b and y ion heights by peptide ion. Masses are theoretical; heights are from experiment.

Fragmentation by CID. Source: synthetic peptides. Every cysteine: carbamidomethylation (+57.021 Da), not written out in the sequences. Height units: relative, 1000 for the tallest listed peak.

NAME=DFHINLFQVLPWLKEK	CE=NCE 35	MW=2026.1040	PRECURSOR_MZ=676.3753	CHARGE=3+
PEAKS
257.1264; 3 <b4++>,
259.1708; 2 <y4++>,
263.1026; 5 <b2>,
276.1554; 27 <y2>,
314.1479; 1 <b5++>,
352.2105; 5 <y5++>,
400.7369; 196 <y6++>,
404.2504; 20 <y3>,
444.2242; 37 <b7++>,
457.2789; 86 <y7++>,
506.8131; 20 <y8++>,
508.2534; 125 <b8++>,
513.2456; 38 <b4>,
517.3344; 28 <y4>,
557.7877; 161 <b9++>,
570.8424; 24 <y9++>,
614.3297; 36 <b10++>,
627.2885; 28 <b5>,
644.3766; 28 <y10++>,
662.8561; 4 <b11++>,
700.9186; 16 <y11++>,
703.4138; 44 <y5>,
740.3726; 106 <b6>,
755.8957; 10 <b12++>,
757.9401; 224 <y12++>,
800.4665; 1000 <y6>,
812.4377; 7 <b13++>,
814.4822; 360 <y13++>,
876.4852; 2 <b14++>,
883.0116; 177 <y14++>,
887.4410; 75 <b7>,
913.5505; 154 <y7>,
941.0065; 49 <b15++>,
956.5458; 1 <y15++>,
1012.6190; 100 <y8>,
1015.4996; 187 <b8>,
1114.5680; 212 <b9>,
1140.6776; 27 <y9>,
1227.6521; 65 <b10>,
1287.7460; 2 <y10>,
1400.8301; 1 <y11>,
1510.7842; 2 <b12>,
1623.8682; 2 <b13>,
1751.9631; 1 <b14>

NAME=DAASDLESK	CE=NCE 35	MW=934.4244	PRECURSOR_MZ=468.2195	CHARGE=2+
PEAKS
147.1128; 8 <y1>,
187.0713; 466 <b2>,
234.1448; 85 <y2>,
238.6394; 1 <y4++>,
258.1085; 248 <b3>,
339.6689; 4 <y6++>,
345.1405; 102 <b4>,
363.1874; 59 <y3>,
375.1874; 79 <y7++>,
410.7060; 18 <y8++>,
460.1674; 197 <b5>,
476.2715; 57 <y4>,
573.2515; 37 <b6>,
591.2985; 194 <y5>,
678.3304; 803 <y6>,
702.2941; 71 <b7>,
749.3676; 1000 <y7>,
789.3261; 22 <b8>,
820.4047; 3 <y8>

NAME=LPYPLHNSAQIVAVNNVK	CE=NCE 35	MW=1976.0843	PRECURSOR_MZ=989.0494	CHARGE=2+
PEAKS
360.2242; 57 <y3>,
374.2074; 60 <b3>,
471.2602; 58 <b4>,
474.2671; 463 <y4>,
497.2613; 15 <b9++>,
528.3140; 15 <y10++>,
561.2905; 58 <b10++>,
573.3355; 312 <y5>,
584.3442; 94 <b5>,
644.3726; 725 <y6>,
667.3668; 106 <b12++>,
697.3810; 532 <y13++>,
702.8853; 176 <b13++>,
721.4032; 332 <b6>,
743.4410; 455 <y7>,
752.4196; 49 <b14++>,
753.9230; 33 <y14++>,
809.4410; 96 <b15++>,
835.4461; 221 <b7>,
856.5251; 302 <y8>,
866.4625; 136 <b16++>,
932.5074; 663 <y17++>,
993.5153; 18 <b9>,
1055.6207; 237 <y10>,
1121.5739; 270 <b10>,
1142.6528; 409 <y11>,
1234.6578; 569 <b11>,
1256.6957; 608 <y12>,
1333.7263; 1000 <b12>,
1393.7546; 424 <y13>,
1404.7634; 477 <b13>,
1503.8318; 729 <b14>,
1506.8387; 72 <y14>,
1603.8915; 329 <y15>,
1617.8748; 98 <b15>,
1731.9177; 38 <b16>,
1766.9548; 122 <y16>,
1830.9861; 4 <b17>

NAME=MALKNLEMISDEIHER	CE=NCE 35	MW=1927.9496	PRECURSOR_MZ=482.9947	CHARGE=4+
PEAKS
175.1190; 58 <y1>,
185.4397; 14 <y4+++>,
203.0849; 61 <b2>,
221.1139; 20 <y3++>,
228.4539; 13 <y5+++>,
304.1616; 20 <y2>,
316.1689; 34 <b3>,
333.5016; 56 <y8+++>,
336.1991; 27 <b6++>,
342.1772; 61 <y5++>,
377.1817; 70 <y9+++>,
399.6907; 71 <y6++>,
400.7204; 113 <b7++>,
420.1959; 14 <y10+++>,
441.2205; 41 <y3>,
443.2067; 302 <y7++>,
444.2639; 56 <b4>,
466.2406; 173 <b8++>,
499.7487; 272 <y8++>,
522.7827; 38 <b9++>,
538.6033; 105 <y13+++>,
542.6057; 6 <b14+++>,
554.3045; 22 <y4>,
558.3068; 34 <b5>,
565.2690; 459 <y9++>,
566.2986; 64 <b10++>,
576.2979; 753 <y14+++>,
585.6199; 28 <b15+++>,
599.9770; 1000 <y15+++>,
623.8121; 46 <b11++>,
629.7902; 49 <y10++>,
671.3909; 32 <b6>,
683.3471; 349 <y5>,
686.3323; 10 <y11++>,
688.3334; 539 <b12++>,
743.3538; 37 <y12++>,
798.3741; 9 <y6>,
800.4335; 66 <b7>,
885.4061; 29 <y7>,
931.4740; 35 <b8>,
998.4902; 3 <y8>,
1044.5580; 7 <b9>,
1131.5901; 3 <b10>

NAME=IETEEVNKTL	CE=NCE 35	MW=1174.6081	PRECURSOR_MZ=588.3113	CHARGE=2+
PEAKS
233.1496; 225 <y2>,
243.1339; 370 <b2>,
344.1816; 98 <b3>,
352.2029; 19 <y6++>,
361.2445; 144 <y3>,
467.2480; 70 <y8++>,
472.2402; 133 <b8++>,
473.2242; 139 <b4>,
475.2875; 358 <y4>,
522.7640; 1000 <b9++>,
531.7693; 74 <y9++>,
574.3559; 160 <y5>,
602.2668; 64 <b5>,
701.3352; 181 <b6>,
703.3985; 165 <y6>,
815.3781; 101 <b7>,
832.4411; 101 <y7>,
933.4888; 512 <y8>,
943.4731; 522 <b8>,
1044.5208; 334 <b9>,
1062.5314; 33 <y9>

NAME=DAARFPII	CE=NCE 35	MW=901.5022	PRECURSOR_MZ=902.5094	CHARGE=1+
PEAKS
258.1085; 2 <b3>,
342.2387; 27 <y3>,
414.2096; 134 <b4>,
489.3072; 34 <y4>,
561.2780; 76 <b5>,
645.4083; 22 <y5>,
658.3307; 7 <b6>,
716.4454; 30 <y6>,
771.4148; 91 <b7>,
787.4825; 1000 <y7>

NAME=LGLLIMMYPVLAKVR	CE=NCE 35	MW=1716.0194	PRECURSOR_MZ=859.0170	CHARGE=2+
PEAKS
274.1874; 11 <y2>,
284.1969; 106 <b3>,
391.7660; 9 <y7++>,
397.2809; 171 <b4>,
402.2823; 44 <y3>,
473.2976; 75 <y8++>,
473.3195; 75 <y4>,
510.3650; 99 <b5>,
586.4035; 57 <y5>,
604.3381; 32 <y10++>,
641.4055; 124 <b6>,
660.8802; 121 <y11++>,
685.4719; 31 <y6>,
717.4222; 143 <y12++>,
722.4269; 8 <b13++>,
772.4460; 90 <b7>,
773.9642; 77 <y13++>,
782.5247; 1000 <y7>,
802.4750; 20 <y14++>,
935.5093; 103 <b8>,
945.5880; 836 <y8>,
1032.5620; 8 <b9>,
1076.6285; 710 <y9>,
1131.6305; 15 <b10>,
1207.6689; 957 <y10>,
1244.7145; 10 <b11>,
1315.7517; 11 <b12>,
1320.7531; 226 <y11>,
1433.8372; 18 <y12>,
1443.8466; 3 <b13>,
1542.9150; 24 <b14>,
1546.9211; 2 <y13>

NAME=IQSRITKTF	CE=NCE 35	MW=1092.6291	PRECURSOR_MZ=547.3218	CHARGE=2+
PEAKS
166.0863; 62 <y1>,
242.1499; 56 <b2>,
243.1452; 30 <b4++>,
267.1339; 144 <y2>,
305.1840; 17 <y5++>,
329.1819; 4 <b3>,
350.2110; 18 <b6++>,
383.2345; 15 <y6++>,
395.2289; 27 <y3>,
414.2585; 167 <b7++>,
464.7823; 1000 <b8++>,
485.2831; 54 <b4>,
490.7798; 55 <y8++>,
496.2766; 33 <y4>,
598.3671; 60 <b5>,
609.3607; 4 <y5>,
699.4148; 87 <b6>,
765.4617; 9 <y6>,
827.5098; 410 <b7>,
852.4938; 116 <y7>,
928.5574; 18 <b8>,
980.5524; 5 <y8>

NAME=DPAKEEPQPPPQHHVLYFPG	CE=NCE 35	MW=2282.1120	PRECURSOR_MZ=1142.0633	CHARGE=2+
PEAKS
320.1605; 1 <y3>,
412.2191; 5 <b4>,
483.2238; 3 <y4>,
541.2617; 9 <b5>,
545.2642; 1 <b10++>,
596.3079; 5 <y5>,
646.3328; 1 <y11++>,
670.3043; 29 <b6>,
695.3763; 6 <y6>,
726.3493; 2 <b13++>,
767.3570; 6 <b7>,
794.8788; 9 <b14++>,
807.4148; 6 <y14++>,
832.4352; 16 <y7>,
844.4130; 26 <b15++>,
871.9361; 2 <y15++>,
895.4156; 82 <b8>,
900.9550; 68 <b16++>,
936.4574; 7 <y16++>,
969.4941; 25 <y8>,
982.4867; 176 <b17++>,
992.4683; 14 <b9>,
1000.5049; 67 <y17++>,
1036.0234; 73 <y18++>,
1056.0209; 652 <b18++>,
1084.5498; 1000 <y19++>,
1089.5211; 9 <b10>,
1097.5527; 6 <y9>,
1104.5472; 33 <b19++>,
1186.5739; 2 <b11>,
1194.6055; 13 <y10>,
1291.6582; 27 <y11>,
1314.6324; 9 <b12>,
1388.7109; 229 <y12>,
1451.6914; 17 <b13>,
1516.7695; 1 <y13>,
1588.7502; 9 <b14>,
1613.8223; 101 <y14>,
1687.8187; 12 <b15>,
1742.8649; 12 <y15>,
1800.9027; 4 <b16>,
1871.9075; 11 <y16>,
1963.9661; 3 <b17>,
2000.0024; 1 <y17>

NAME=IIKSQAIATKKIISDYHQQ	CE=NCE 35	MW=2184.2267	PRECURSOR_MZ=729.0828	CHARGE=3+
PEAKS
227.1754; 20 <b2>,
275.1350; 19 <y2>,
285.6841; 3 <b5++>,
288.1323; 31 <y4++>,
345.6457; 2 <y5++>,
355.2704; 37 <b3>,
377.7447; 2 <b7++>,
389.1617; 10 <y6++>,
412.1939; 31 <y3>,
413.2633; 5 <b8++>,
442.3024; 20 <b4>,
502.2458; 9 <y8++>,
527.8346; 55 <b10++>,
566.2933; 90 <y9++>,
570.3610; 54 <b5>,
575.2573; 300 <y4>,
591.8821; 185 <b11++>,
630.3408; 19 <y10++>,
641.3981; 80 <b6>,
648.4241; 357 <b12++>,
690.2842; 36 <y5>,
704.9661; 432 <b13++>,
716.3832; 161 <y12++>,
748.4822; 30 <b14++>,
754.4822; 42 <b7>,
772.9252; 29 <y13++>,
777.3162; 134 <y6>,
805.9956; 1000 <b15++>,
808.4437; 89 <y14++>,
825.5193; 53 <b8>,
872.4730; 42 <y15++>,
887.5273; 33 <b16++>,
890.4003; 217 <y7>,
915.9891; 715 <y16++>,
926.5670; 70 <b9>,
956.0568; 136 <b17++>,
980.0366; 646 <y17++>,
1003.4843; 160 <y8>,
1020.0861; 549 <b18++>,
1036.5786; 69 <y18++>,
1054.6619; 61 <b10>,
1131.5793; 46 <y9>,
1182.7568; 25 <b11>,
1259.6743; 3 <y10>,
1295.8409; 2 <b12>,
1544.8431; 8 <y13>,
1610.9840; 3 <b15>,
1615.8802; 1 <y14>

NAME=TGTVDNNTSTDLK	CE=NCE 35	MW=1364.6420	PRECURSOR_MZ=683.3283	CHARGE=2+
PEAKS
260.1241; 256 <b3>,
260.1969; 256 <y2>,
359.1925; 49 <b4>,
375.2238; 196 <y3>,
474.2195; 168 <b5>,
476.2715; 183 <y4>,
504.2356; 22 <y9++>,
553.7698; 99 <y10++>,
563.3035; 334 <y5>,
588.2624; 58 <b6>,
604.2937; 262 <y11++>,
632.8044; 52 <y12++>,
664.3512; 258 <y6>,
702.3053; 26 <b7>,
778.3941; 212 <y7>,
803.3530; 46 <b8>,
890.3850; 28 <b9>,
892.4371; 444 <y8>,
991.4327; 71 <b10>,
1007.4640; 1000 <y9>,
1106.4596; 452 <b11>,
1106.5323; 452 <y10>,
1207.5801; 30 <y11>,
1219.5437; 113 <b12>,
1264.6016; 7 <y12>

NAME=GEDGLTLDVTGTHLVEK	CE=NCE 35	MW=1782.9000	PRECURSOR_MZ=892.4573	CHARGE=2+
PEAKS
276.1554; 40 <y2>,
302.0983; 28 <b3>,
359.1198; 15 <b4>,
375.2238; 104 <y3>,
472.2038; 61 <b5>,
488.3079; 85 <y4>,
492.2797; 52 <y9++>,
549.7931; 14 <y10++>,
573.2515; 78 <b6>,
606.3351; 18 <y11++>,
625.3668; 159 <y5>,
648.8069; 17 <b13++>,
656.8590; 200 <y12++>,
686.3356; 88 <b7>,
713.4010; 70 <y13++>,
726.4145; 126 <y6>,
741.9117; 373 <y14++>,
754.8832; 15 <b15++>,
783.4359; 586 <y7>,
799.4252; 310 <y15++>,
801.3625; 134 <b8>,
819.4045; 44 <b16++>,
884.4836; 595 <y8>,
900.4309; 28 <b9>,
983.5520; 602 <y9>,
1001.4786; 70 <b10>,
1058.5000; 21 <b11>,
1098.5790; 1000 <y10>,
1159.5477; 35 <b12>,
1211.6631; 557 <y11>,
1296.6067; 81 <b13>,
1312.7107; 732 <y12>,
1409.6907; 177 <b14>,
1425.7948; 24 <y13>,
1482.8163; 13 <y14>,
1508.7592; 254 <b15>,
1597.8431; 13 <y15>,
1637.8018; 131 <b16>

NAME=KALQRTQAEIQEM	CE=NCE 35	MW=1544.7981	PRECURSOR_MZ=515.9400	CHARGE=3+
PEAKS
150.0583; 34 <y1>,
157.1153; 3 <b3++>,
200.1394; 8 <b2>,
221.1446; 5 <b4++>,
279.1009; 107 <y2>,
299.1952; 9 <b5++>,
313.2234; 19 <b3>,
407.1595; 34 <y3>,
413.7483; 37 <b7++>,
441.2820; 89 <b4>,
449.2669; 29 <b8++>,
520.2435; 5 <y4>,
553.2690; 12 <y9++>,
570.3302; 212 <b10++>,
597.3831; 19 <b5>,
617.2982; 42 <y10++>,
634.3595; 694 <b11++>,
649.2861; 34 <y5>,
698.4308; 128 <b6>,
698.8808; 1000 <b12++>,
709.3588; 224 <y12++>,
720.3232; 12 <y6>,
826.4894; 6 <b7>,
848.3818; 13 <y7>,
897.5265; 3 <b8>,
949.4295; 1 <y8>,
1139.6531; 3 <b10>,
1267.7117; 1 <b11>

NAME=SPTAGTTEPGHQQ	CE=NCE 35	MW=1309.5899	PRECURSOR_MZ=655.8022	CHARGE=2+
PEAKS
185.0921; 3 <b2>,
275.1350; 17 <y2>,
286.1397; 26 <b3>,
348.1590; 1 <y6++>,
357.1768; 62 <b4>,
398.6828; 2 <y7++>,
412.1939; 34 <y3>,
414.1983; 38 <b5>,
449.2067; 3 <y8++>,
469.2154; 30 <y4>,
477.7174; 9 <y9++>,
513.2360; 11 <y10++>,
515.2460; 68 <b6>,
518.7383; 11 <b11++>,
563.7598; 106 <y11++>,
566.2681; 1000 <y5>,
582.7676; 265 <b12++>,
612.2862; 85 <y12++>,
616.2937; 53 <b7>,
695.3107; 119 <y6>,
745.3363; 368 <b8>,
796.3584; 236 <y7>,
842.3890; 10 <b9>,
897.4061; 134 <y8>,
899.4105; 18 <b10>,
954.4276; 416 <y9>,
1025.4647; 133 <y10>,
1036.4694; 93 <b11>,
1126.5123; 48 <y11>,
1164.5280; 28 <b12>